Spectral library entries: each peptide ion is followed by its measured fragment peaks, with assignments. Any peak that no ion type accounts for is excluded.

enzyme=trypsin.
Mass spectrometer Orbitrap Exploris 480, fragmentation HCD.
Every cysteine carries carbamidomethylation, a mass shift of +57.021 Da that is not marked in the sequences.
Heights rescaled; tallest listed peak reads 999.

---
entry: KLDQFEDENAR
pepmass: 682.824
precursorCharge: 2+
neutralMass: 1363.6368
data:
- {mz: 101.071, I: 88, ion: "Q immonium"}
- {mz: 112.086, I: 83, ion: "R-NH3 immonium"}
- {mz: 175.119, I: 457, ion: "y1"}
- {mz: 225.157, I: 85, ion: "b2-NH3"}
- {mz: 242.185, I: 178, ion: "b2"}
- {mz: 246.152, I: 86, ion: "y2"}
- {mz: 340.182, I: 123, ion: "b3-NH3"}
- {mz: 357.214, I: 226, ion: "b3"}
- {mz: 360.195, I: 132, ion: "y3"}
- {mz: 489.239, I: 228, ion: "y4"}
- {mz: 604.263, I: 151, ion: "y5"}
- {mz: 673.811, I: 247, ion: "prec-H2O^2+"}
- {mz: 674.303, I: 252, ion: "prec-NH3^2+"}
- {mz: 733.308, I: 373, ion: "y6"}
- {mz: 876.400, I: 211, ion: "b7"}
- {mz: 880.369, I: 526, ion: "y7"}
- {mz: 1008.423, I: 342, ion: "y8"}
- {mz: 1123.457, I: 999, ion: "y9"}
- {mz: 1236.556, I: 458, ion: "y10"}
Assignment confidence: 0.99

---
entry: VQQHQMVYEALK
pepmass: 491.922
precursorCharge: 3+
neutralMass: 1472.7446
data:
- {mz: 101.071, I: 77, ion: "Q immonium"}
- {mz: 101.107, I: 65, ion: "K immonium"}
- {mz: 102.055, I: 46, ion: "E immonium"}
- {mz: 110.071, I: 95, ion: "H immonium"}
- {mz: 129.102, I: 999, ion: "y1-H2O"}
- {mz: 130.086, I: 201, ion: "y1-NH3"}
- {mz: 136.075, I: 167, ion: "Y immonium"}
- {mz: 147.113, I: 405, ion: "y1"}
- {mz: 211.107, I: 75, ion: "b2-NH3"}
- {mz: 228.134, I: 122, ion: "b2"}
- {mz: 260.196, I: 324, ion: "y2"}
- {mz: 265.118, I: 59, ion: "int(YE-CO)"}
- {mz: 293.114, I: 47, ion: "int(YE)"}
- {mz: 331.234, I: 108, ion: "y3"}
- {mz: 364.151, I: 66, ion: "int(YEA)"}
- {mz: 394.184, I: 42, ion: "int(QQH)"}
- {mz: 460.273, I: 72, ion: "y4"}
- {mz: 559.788, I: 47, ion: "y9^2+"}
- {mz: 614.810, I: 91, ion: "y10-H2O^2+"}
- {mz: 615.306, I: 102, ion: "y10-NH3^2+"}
- {mz: 621.307, I: 44, ion: "b5"}
- {mz: 623.337, I: 261, ion: "y5"}
- {mz: 678.839, I: 93, ion: "y11-H2O^2+"}
- {mz: 679.335, I: 200, ion: "y11-NH3^2+"}
- {mz: 687.849, I: 38, ion: "y11^2+"}
- {mz: 722.394, I: 123, ion: "y6"}
- {mz: 735.330, I: 46, ion: "b6-NH3"}
- {mz: 752.346, I: 83, ion: "b6"}
- {mz: 835.428, I: 60, ion: "y7-H2O"}
- {mz: 853.447, I: 618, ion: "y7"}
- {mz: 981.511, I: 116, ion: "y8"}
- {mz: 1118.568, I: 48, ion: "y9"}
Assignment confidence: 0.99